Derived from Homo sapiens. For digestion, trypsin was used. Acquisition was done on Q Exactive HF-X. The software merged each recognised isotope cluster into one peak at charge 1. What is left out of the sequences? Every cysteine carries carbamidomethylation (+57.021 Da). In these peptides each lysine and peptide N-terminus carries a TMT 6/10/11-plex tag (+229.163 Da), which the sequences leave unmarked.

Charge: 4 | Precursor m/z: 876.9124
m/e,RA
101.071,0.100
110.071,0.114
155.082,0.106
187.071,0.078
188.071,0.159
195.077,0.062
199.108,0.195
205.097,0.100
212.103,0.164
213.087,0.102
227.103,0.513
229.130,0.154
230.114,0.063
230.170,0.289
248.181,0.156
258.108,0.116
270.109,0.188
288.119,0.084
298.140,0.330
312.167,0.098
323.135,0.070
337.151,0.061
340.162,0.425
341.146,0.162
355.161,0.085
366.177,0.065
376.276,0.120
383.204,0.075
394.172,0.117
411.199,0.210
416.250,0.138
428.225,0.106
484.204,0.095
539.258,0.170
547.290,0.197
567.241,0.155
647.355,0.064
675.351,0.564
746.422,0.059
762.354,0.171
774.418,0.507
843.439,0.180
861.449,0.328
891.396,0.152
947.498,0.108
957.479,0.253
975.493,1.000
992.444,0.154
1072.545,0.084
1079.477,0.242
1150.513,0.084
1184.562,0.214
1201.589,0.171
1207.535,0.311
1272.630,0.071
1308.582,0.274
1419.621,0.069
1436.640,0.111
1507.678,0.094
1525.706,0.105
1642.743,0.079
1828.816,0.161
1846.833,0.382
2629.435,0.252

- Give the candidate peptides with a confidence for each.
  * WMQVSNPEAGETVPGGQAQTGASTESGRQEW: 99%

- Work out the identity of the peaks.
  y_1 (205.097), y_6 (762.354), y_7 (891.396), y_8 (992.444), y_9 (1079.477), y_10 (1150.513), y_11 (1207.535), y_12 (1308.582), y_13 (1436.640), y_14 (1507.678), y_18 (1846.833), b_1 (416.250), b_2 (547.290), b_3 (675.351), b_4 (774.418), b_5 (861.449), b_6 (975.493), b_7 (1072.545), b_8 (1201.589), b_9 (1272.630), y_10-NH3^2 (567.241), y_13-NH3 (1419.621), y_18-H2O (1828.816), b_5-H2O (843.439), b_6-H2O (957.479), b_8-NH3 (1184.562), a_3 (647.355), a_4 (746.422), a_6 (947.498), internal PG (155.082), internal GE (187.071), internal PE-CO (199.108), internal NP (212.103), internal PE (227.103), internal QT (230.114), internal QE (258.108), internal GET-H2O (270.109), internal GET (288.119), internal PEA (298.140), internal NPE-H2O (323.135), internal PGGQ (340.162), internal NPE (341.146), internal PEAG (355.161), internal PGGQA (411.199), internal PEAGE (484.204), internal PGGQAQ (539.258), immonium Q (101.071), intact tag (230.170)

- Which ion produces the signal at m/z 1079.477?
  Ion: y_9. m/z: 1079.477. Corresponds to the last 9 residues (STESGRQEW), charge 1+.